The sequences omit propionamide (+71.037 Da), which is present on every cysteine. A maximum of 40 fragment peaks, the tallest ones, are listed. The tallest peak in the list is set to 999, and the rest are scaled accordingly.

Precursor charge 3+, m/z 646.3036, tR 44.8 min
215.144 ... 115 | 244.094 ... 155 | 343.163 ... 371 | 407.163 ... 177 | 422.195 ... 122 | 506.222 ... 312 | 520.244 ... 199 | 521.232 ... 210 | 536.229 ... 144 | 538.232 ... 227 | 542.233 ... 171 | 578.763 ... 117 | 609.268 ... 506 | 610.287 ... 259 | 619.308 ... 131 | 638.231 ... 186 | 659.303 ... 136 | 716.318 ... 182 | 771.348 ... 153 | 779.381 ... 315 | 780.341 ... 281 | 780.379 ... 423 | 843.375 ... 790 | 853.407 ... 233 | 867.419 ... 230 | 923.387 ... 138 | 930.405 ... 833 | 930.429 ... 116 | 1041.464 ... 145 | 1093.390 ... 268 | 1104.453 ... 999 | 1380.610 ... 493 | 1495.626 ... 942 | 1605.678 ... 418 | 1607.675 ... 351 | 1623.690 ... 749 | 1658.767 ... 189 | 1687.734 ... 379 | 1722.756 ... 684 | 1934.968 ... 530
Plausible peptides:
  TIVQDYICSPHAESM[Oxidation]R (near certain, 99%)
Modifications: oxidation on M15; Elemental formula: C81H129N23O28S2; Precursor error: +3.7 ppm; Intensity explained: 62%; Bond coverage: 9 of 15; Neutral mass: 1935.889 Da; Order taken from the database: T1-I2, Y6-I7, P10-H11, E13-R16
Annotation:
215.144 ... 115 [?] | 244.094 ... 155 [int. QD] | 343.163 ... 371 [int. VQD] | 407.163 ... 177 [?] | 422.195 ... 122 [y7^2+] | 506.222 ... 312 [int. VQDY] | 520.244 ... 199 [int. QDYI] | 521.232 ... 210 [?] | 536.229 ... 144 [?] | 538.232 ... 227 [y4] | 542.233 ... 171 [?] | 578.763 ... 117 [?] | 609.268 ... 506 [y5] | 610.287 ... 259 [?] | 619.308 ... 131 [?] | 638.231 ... 186 [?] | 659.303 ... 136 [?] | 716.318 ... 182 [?] | 771.348 ... 153 [?] | 779.381 ... 315 [y7-CH4SO] | 780.341 ... 281 [?] | 780.379 ... 423 [?] | 843.375 ... 790 [y7] | 853.407 ... 233 [?] | 867.419 ... 230 [?] | 923.387 ... 138 [?] | 930.405 ... 833 [y8] | 930.429 ... 116 [?] | 1041.464 ... 145 [?] | 1093.390 ... 268 [?] | 1104.453 ... 999 [y9] | 1380.610 ... 493 [y11] | 1495.626 ... 942 [y12] | 1605.678 ... 418 [y13-H2O] | 1607.675 ... 351 [?] | 1623.690 ... 749 [y13] | 1658.767 ... 189 [y14-CH4SO] | 1687.734 ... 379 [?] | 1722.756 ... 684 [y14] | 1934.968 ... 530 [?]

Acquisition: Material from Homo sapiens was analysed. Conditions of this sample: material: cerebral cortex; clinical group: chronic traumatic encephalopathy; extract: sarkosyl-insoluble fraction. The peptides result from digestion with trypsin. Acquisition instrument: timsTOF Pro.